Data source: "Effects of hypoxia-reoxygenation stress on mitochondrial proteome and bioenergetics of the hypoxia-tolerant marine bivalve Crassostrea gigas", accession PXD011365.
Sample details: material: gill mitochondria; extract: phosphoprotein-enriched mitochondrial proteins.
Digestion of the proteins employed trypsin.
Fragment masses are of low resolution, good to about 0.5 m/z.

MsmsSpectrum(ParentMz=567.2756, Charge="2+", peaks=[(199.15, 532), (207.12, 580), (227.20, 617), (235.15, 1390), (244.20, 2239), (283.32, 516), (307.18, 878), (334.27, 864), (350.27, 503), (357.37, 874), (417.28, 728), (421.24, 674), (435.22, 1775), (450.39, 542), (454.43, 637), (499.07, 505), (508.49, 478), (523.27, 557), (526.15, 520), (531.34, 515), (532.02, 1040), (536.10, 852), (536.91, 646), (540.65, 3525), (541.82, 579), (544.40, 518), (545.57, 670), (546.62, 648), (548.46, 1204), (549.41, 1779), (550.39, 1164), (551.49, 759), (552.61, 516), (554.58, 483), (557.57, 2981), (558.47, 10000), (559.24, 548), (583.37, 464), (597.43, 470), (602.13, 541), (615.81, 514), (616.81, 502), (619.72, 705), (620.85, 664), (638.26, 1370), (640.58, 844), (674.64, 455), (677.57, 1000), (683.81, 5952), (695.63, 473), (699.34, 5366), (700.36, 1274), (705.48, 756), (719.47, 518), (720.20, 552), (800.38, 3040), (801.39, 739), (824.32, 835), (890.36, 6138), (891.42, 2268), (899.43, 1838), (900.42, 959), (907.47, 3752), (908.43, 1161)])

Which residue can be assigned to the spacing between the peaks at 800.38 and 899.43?
Between the peaks lies a gap of 99.05, matching valine (V), for which the residue mass is 99.07.

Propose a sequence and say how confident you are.
YAVTPGGEDPK (almost certain, 99%)

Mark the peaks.
y_2 +PK at 244.20, y_7 at 699.34, y_7++ at 350.27, y_8 +T at 800.38, y_9 +V at 899.43, b_2 +YA at 235.15, b_3 +V at 334.27, b_4 +T at 435.22, b_9 at 890.36, y_2-NH3 at 227.20, b_4-H2O at 417.28, a_2 at 207.12, prec-H2O++ at 558.47, y_7 iso1 at 700.36, y_8 iso1 at 801.39, b_9 iso1 at 891.42, y_9 iso1 at 900.42

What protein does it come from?
Sodium/potassium-transporting ATPase subunit alpha (CGI_10005591, K1R0L4), residues 54 to 64 (shared; other genes: 2).

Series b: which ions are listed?
b2, b3, b4 and b9.